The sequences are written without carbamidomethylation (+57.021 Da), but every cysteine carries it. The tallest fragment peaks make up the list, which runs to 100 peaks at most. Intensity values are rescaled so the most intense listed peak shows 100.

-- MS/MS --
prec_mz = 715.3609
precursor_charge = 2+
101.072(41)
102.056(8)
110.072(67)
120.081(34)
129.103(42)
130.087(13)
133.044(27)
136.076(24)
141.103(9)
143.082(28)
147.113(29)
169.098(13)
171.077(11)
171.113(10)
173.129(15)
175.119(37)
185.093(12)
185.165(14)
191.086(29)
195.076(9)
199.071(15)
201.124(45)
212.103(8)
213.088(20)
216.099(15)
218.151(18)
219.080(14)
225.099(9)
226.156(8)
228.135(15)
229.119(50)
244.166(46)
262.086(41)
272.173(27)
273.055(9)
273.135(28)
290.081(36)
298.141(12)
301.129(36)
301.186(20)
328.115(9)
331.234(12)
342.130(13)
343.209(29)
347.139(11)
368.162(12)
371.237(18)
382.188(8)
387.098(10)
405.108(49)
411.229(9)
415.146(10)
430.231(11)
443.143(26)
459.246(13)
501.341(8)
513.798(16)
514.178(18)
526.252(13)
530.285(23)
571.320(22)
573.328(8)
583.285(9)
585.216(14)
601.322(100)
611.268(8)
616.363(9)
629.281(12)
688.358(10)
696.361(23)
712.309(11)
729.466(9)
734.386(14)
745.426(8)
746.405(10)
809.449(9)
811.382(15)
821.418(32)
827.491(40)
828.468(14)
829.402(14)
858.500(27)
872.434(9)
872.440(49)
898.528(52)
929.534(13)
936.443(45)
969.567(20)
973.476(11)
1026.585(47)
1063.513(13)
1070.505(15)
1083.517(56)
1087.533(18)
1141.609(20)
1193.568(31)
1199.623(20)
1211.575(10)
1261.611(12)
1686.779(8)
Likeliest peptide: ETDDAALLAAHFR [fairly high, 90%]
Molecular formula: C62H96N18O21
Precursor mass error: +5.2 ppm
Share of listed intensity explained: 25%
Source protein: Ribosomal RNA small subunit methyltransferase C (rsmC, A0ABY3Z1P8)
Protein's organism: Streptomyces rimosus
Precursor neutral mass: 1428.707 Da
Marked peaks:
175.12 → y1
459.25 → y3
530.29 → y4
601.32 → y5
827.49 → y7
898.53 → y8
969.57 → y9
1199.62 → y11
829.40 → b8
213.09 → b2-18
328.12 → b3-18
443.14 → b4-18
514.18 → b5-18
585.22 → b6-18
811.38 → b8-18
102.06 → a1
110.07 → Imm-H
120.08 → Imm-F

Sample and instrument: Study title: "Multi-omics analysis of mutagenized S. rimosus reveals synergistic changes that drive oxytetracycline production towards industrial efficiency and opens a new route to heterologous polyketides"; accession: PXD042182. The sample material stems from Streptomyces rimosus subsp. rimosus. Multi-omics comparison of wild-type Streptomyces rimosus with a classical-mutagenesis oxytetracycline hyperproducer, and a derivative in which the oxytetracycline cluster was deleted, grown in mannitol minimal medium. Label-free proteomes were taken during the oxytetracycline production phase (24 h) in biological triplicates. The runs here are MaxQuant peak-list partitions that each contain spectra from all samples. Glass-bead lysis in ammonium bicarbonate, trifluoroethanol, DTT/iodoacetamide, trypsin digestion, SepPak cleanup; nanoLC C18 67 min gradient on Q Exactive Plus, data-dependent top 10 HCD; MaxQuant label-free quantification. The sample: material: cells. The proteins underwent trypsin digestion. Multiply charged fragments may be listed at their singly charged m/z, since the data were charge-deconvoluted.